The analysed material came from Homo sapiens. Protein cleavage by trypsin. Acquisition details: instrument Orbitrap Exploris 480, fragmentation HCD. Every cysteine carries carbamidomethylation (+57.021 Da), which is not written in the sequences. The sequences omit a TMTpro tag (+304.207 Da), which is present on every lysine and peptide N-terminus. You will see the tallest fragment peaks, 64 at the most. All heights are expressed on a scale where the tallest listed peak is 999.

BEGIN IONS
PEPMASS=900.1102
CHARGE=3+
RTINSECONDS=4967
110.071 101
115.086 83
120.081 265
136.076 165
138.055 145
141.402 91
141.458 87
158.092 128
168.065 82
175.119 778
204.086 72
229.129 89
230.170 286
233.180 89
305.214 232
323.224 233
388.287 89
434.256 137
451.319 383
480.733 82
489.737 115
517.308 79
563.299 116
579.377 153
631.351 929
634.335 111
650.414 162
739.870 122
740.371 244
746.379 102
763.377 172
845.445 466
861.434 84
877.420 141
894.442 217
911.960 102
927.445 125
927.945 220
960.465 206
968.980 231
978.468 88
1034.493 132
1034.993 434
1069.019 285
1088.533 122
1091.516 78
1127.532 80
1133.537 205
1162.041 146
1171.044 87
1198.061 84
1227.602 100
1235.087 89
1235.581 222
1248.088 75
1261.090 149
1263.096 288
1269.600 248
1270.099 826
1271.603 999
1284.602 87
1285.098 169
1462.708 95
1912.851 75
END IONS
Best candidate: EEAENTLQ[Deamidated]SFRQDVDNASLAR
Est. probability: 0.95
Chemical formula: C106[13C]7H181N31[15N]2O43
Mass error: -2.9 ppm
Explained intensity: 41%
Bond coverage: 14 of 20
Source protein: Vimentin (VIM, P08670)
Location: 197-217
Peak annotations: [(631.351, "y6"), (175.119, "y1"), (845.445, "y8"), (120.081, "Imm-F"), (305.214, "whole tag"), (927.945, "b13(2+) isotope"), (894.442, "precursor-NH3(3+)"), (960.465, "y9"), (763.377, "b4"), (1162.041, "b18-NH3(2+)"), (877.420, "b5"), (434.256, "b1"), (1034.493, "b15(2+)"), (158.092, "y1-NH3"), (927.445, "b13(2+)"), (1088.533, "y10"), (739.870, "y13(2+)"), (563.299, "b2"), (634.335, "b3"), (746.379, "y7"), (1227.602, "y11-NH3"), (229.129, "y2-NH3"), (978.468, "b6"), (517.308, "y5"), (1091.516, "b16(2+)")]